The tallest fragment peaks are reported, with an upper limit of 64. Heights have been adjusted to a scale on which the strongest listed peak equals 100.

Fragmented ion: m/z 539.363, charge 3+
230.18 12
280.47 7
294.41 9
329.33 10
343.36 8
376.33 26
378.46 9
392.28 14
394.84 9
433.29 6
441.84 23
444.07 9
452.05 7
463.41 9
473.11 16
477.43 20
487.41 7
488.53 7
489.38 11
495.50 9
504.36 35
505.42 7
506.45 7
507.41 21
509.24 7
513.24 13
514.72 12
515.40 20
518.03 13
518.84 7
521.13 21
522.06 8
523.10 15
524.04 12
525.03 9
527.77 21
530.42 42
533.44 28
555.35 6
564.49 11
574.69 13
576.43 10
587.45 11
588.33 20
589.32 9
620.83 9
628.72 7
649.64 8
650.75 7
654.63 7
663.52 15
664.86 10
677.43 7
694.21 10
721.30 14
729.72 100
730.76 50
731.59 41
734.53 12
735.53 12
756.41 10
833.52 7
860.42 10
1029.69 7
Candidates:
- (+229.16)-K(+229.16)PVVASSLK(+229.16) [firm, 99%]
Modified residues: a TMT 6/10/11-plex tag on the N-terminus, a TMT 6/10/11-plex tag on K1 and a TMT 6/10/11-plex tag on K9; Formula: C66[13C]12H137N14[15N]3O18; Intensity explained: 28%; Bond coverage: 7 of 8; Protein: Uncharacterized protein C2orf42 (C2orf42, Q9NWW7); Organism: Homo sapiens; Order not fixed by the main ion series: P2-V3
Peak identities:
230.18 12 unknown
280.47 7 unknown
294.41 9 b1^2
329.33 10 unknown
343.36 8 unknown
376.33 26 y1
378.46 9 unknown
392.28 14 b3^2
394.84 9 unknown
433.29 6 unknown
441.84 23 b4^2
444.07 9 unknown
452.05 7 unknown
463.41 9 unknown
473.11 16 unknown
477.43 20 b5^2
487.41 7 unknown
488.53 7 unknown
489.38 11 y2
495.50 9 unknown
504.36 35 unknown
505.42 7 unknown
506.45 7 y8-H2O^2
507.41 21 unknown
509.24 7 unknown
513.24 13 unknown
514.72 12 unknown
515.40 20 y8^2
518.03 13 unknown
518.84 7 unknown
521.13 21 b6^2
522.06 8 unknown
523.10 15 unknown
524.04 12 unknown
525.03 9 unknown
527.77 21 unknown
530.42 42 unknown
533.44 28 prec-H2O^3
555.35 6 b7-H2O^2
564.49 11 b7^2
574.69 13 unknown
576.43 10 y3
587.45 11 b1
588.33 20 unknown
589.32 9 unknown
620.83 9 b8^2
628.72 7 unknown
649.64 8 unknown
650.75 7 unknown
654.63 7 unknown
663.52 15 y4
664.86 10 unknown
677.43 7 unknown
694.21 10 unknown
721.30 14 unknown
729.72 100 unknown
730.76 50 unknown
731.59 41 unknown
734.53 12 y5
735.53 12 unknown
756.41 10 unknown
833.52 7 y6
860.42 10 unknown
1029.69 7 y8

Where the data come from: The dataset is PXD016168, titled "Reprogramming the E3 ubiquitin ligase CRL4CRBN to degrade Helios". The sample analysed here came from Homo sapiens. Conditions of this sample: run type: fraction series; strain: Jurkat; material: cells; health: T-cell acute lymphoblastic leukemia cell line; time: 4 hours; tmt channels: vehicle (DMSO) x3, ALV1 1 µM, ALV2 1 µM; fraction: 16. Protease for the digest: trypsin. Mass spectrometer Orbitrap Fusion Lumos, fragmentation CID. Fragment masses are of low resolution, good to about 0.5 m/z.